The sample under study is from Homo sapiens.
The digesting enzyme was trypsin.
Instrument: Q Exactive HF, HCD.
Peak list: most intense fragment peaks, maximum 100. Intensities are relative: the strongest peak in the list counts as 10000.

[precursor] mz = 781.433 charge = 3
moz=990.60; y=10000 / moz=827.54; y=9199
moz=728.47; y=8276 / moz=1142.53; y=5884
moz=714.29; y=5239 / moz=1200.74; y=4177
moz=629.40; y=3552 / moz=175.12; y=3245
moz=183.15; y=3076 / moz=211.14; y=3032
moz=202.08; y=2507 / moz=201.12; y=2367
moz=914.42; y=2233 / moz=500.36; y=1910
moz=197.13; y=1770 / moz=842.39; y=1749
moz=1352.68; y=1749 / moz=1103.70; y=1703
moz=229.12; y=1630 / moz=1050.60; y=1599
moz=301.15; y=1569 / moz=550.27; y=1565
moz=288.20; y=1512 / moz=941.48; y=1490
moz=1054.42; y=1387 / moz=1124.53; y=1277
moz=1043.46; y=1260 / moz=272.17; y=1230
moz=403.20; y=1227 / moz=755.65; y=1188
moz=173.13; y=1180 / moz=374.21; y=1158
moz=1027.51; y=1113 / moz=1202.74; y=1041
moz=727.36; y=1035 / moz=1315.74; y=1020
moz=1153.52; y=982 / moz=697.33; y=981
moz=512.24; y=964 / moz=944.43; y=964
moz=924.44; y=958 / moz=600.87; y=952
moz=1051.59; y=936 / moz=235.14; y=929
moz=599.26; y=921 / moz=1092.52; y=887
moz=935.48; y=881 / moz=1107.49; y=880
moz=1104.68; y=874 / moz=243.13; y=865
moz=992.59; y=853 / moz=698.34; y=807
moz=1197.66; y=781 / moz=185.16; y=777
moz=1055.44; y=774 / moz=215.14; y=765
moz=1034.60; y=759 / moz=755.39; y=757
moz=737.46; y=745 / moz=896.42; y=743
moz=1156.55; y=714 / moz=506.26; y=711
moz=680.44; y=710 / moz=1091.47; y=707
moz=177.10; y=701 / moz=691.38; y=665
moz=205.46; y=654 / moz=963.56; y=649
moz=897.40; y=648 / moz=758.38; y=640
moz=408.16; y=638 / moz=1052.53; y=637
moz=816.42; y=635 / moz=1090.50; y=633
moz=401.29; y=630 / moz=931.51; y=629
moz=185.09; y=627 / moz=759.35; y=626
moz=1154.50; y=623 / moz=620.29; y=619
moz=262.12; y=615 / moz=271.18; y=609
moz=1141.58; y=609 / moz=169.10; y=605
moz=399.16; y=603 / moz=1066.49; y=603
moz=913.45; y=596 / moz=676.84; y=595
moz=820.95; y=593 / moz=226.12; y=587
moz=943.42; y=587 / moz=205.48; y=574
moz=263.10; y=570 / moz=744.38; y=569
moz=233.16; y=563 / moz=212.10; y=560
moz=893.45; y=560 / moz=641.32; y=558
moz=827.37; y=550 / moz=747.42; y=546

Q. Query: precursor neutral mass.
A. 2341.277 Da, found by subtracting 1.00728 from the m/z and multiplying the difference by 3.

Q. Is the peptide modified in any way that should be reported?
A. Yes. Modification(s): deamidation on N6.

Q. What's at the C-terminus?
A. Arginine, written R.

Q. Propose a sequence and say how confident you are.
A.
1. SNVKPN[Deamidated]SGELDPLYVVEVLLR (high, 95%)

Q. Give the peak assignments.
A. 175.12 = y1, 183.15 = int PL-CO, 201.12 = int LD-CO, 202.08 = b2, 211.14 = int PL, 215.14 = int EL-CO, 229.12 = int LD, 243.13 = int EL, 271.18 = y2-NH3, 288.20 = y2, 301.15 = b3, 374.21 = int PLY, 401.29 = y3, 500.36 = y4, 599.26 = int PN[Deamidated]SGEL, 600.87 = y10++, 620.29 = b12++, 629.40 = y5, 641.32 = b6, 676.84 = b13++, 728.47 = y6, 758.38 = b14++, 827.54 = y7, 896.42 = b9-H2O, 897.40 = b9-NH3, 913.45 = b17-NH3++, 914.42 = b9, 990.60 = y8, 1027.51 = b10, 1103.70 = y9, 1124.53 = b11-H2O, 1142.53 = b11, 1200.74 = y10, 1352.68 = b13

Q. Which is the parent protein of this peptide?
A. Exosome RNA helicase MTR4 (MTREX, P42285), residues 681 to 701.

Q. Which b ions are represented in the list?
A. b2, b3, b6, b9, b10, b11, b12, b13 and b14.

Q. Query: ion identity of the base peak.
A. What appears at m/z 990.60 is y8, namely the last 8 residues (YVVEVLLR), charge 1+.